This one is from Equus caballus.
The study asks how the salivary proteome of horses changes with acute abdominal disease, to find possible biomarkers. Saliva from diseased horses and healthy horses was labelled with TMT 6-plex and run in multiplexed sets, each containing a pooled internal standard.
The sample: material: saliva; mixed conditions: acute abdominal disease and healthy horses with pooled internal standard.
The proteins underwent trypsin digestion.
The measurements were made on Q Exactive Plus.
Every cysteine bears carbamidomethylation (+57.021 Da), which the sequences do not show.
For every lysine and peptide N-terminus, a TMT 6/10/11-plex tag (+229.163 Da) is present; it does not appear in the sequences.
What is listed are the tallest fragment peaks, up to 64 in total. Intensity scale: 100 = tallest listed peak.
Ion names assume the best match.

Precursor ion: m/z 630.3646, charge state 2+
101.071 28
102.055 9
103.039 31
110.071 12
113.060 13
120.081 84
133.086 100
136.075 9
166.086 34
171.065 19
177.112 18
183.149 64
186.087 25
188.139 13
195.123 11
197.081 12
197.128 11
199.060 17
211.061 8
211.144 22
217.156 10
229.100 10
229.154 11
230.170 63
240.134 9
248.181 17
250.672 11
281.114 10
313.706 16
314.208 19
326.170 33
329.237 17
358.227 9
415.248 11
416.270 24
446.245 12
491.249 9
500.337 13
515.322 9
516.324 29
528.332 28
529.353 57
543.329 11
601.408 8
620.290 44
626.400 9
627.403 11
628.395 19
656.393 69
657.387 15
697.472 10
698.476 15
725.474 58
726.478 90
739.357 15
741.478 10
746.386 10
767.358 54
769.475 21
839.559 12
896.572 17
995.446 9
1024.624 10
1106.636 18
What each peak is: y1 +F = 166.086; y2 +D = 281.114; y4 +PL = 491.249; b1 +Q = 358.227; b2 +G = 415.248; b3 +I = 528.332; b4 +Q = 656.393; b5 +L = 769.475; a3 = 500.337; a4 = 628.395; a5 = 741.478; imm Q = 101.071; imm F = 120.081; cleaved tag = 230.170
Interpretation: QGIQLPLDF
Confidence: high, 99%
Could also be: -
PTMs: only the fixed ones; Molecular formula: C56[13C]4H95N12[15N]O16; Theoretical neutral mass: 1258.7124 Da; Precursor mass error: +1.8 ppm; Organism: Equus caballus; Neutral mass: 1258.715 Da; Termini: one end was not made by the enzyme